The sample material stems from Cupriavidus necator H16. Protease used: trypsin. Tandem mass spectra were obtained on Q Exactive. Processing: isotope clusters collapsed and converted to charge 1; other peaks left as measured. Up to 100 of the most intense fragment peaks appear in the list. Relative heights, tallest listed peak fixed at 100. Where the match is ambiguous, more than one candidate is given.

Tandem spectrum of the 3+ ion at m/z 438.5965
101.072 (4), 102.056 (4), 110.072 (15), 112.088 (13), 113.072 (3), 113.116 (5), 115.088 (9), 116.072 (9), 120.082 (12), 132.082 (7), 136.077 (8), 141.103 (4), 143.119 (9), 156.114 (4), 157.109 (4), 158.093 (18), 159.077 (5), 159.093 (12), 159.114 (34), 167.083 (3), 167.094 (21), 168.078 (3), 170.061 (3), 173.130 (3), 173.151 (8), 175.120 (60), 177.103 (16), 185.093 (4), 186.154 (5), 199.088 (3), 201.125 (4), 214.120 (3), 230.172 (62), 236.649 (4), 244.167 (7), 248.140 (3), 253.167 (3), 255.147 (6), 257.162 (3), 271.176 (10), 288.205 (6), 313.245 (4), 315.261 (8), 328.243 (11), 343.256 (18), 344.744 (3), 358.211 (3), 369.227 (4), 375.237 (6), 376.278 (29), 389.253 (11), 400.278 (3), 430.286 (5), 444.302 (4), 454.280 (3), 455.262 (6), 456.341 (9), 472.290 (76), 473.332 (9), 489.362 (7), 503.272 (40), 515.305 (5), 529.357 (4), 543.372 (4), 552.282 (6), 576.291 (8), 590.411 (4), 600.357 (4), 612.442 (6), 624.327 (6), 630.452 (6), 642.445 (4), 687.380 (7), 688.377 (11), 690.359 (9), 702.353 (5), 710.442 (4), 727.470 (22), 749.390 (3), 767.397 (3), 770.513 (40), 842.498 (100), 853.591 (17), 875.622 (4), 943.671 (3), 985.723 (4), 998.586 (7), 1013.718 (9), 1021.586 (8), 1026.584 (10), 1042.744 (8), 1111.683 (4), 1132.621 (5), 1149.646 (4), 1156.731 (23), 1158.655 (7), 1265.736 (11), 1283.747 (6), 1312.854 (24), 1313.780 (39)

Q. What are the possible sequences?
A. (tmt)-ILRDDPSLR (prob. 99%)

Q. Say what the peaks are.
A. immonium R-NH3 (112.088); y1-H2O (157.109); y1-NH3 (158.093); y1 (175.120); tag ion (230.172); y4(2+) (236.649); y2-NH3 (271.176); y2 (288.205); a1 (315.261); b1 (343.256); y3-NH3 (358.211); y3 (375.237); y4-H2O (454.280); y4-NH3 (455.262); b2 (456.341); y4 (472.290); b3 (612.442); b4-NH3 (710.442); b4 (727.470); b5 (842.498); a7 (998.586); b7 (1026.584); prec (1313.780)

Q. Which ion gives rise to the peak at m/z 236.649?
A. At m/z 236.649: y4(2+), corresponding to the last 4 residues (PSLR), charge 2+.